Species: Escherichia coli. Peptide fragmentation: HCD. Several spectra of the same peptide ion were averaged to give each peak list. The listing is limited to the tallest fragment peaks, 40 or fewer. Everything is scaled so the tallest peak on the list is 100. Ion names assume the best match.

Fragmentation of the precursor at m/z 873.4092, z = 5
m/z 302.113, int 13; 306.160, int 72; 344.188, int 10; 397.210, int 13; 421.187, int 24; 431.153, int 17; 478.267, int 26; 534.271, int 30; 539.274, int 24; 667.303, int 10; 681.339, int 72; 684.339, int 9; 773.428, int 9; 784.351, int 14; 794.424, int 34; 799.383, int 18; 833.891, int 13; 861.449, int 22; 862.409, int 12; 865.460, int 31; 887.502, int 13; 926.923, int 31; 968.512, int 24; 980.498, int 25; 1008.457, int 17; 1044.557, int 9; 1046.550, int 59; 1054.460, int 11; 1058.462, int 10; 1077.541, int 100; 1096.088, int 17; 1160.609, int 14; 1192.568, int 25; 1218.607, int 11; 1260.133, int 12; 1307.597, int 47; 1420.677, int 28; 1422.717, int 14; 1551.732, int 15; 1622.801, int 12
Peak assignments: y2 306.160, y3 421.187, y4 534.271, y5 681.339, y6 794.424, y7 865.460, y9 1077.541, y9++ 539.274, y10 1192.568, y11 1307.597, y12 1420.677, y13 1551.732, b8 799.383, b15++ 784.351, b16++ 833.891, b17++ 862.409, b18++ 926.923, b19++ 1008.457, internal PDAL 397.210
Interpretation: IVADGIDDPHFDASNVGEYLQAAEVNAMLDDPDALFIDMR
Estimated probability: 0.99
Other contenders: none found
Modified residues: none; Theoretical neutral mass: 4362.0097 Da; Share of listed intensity explained: 64%; Residues whose order the peaks leave open: I1-D8, P9-N15, L20-A27, P32-D33, M39-R40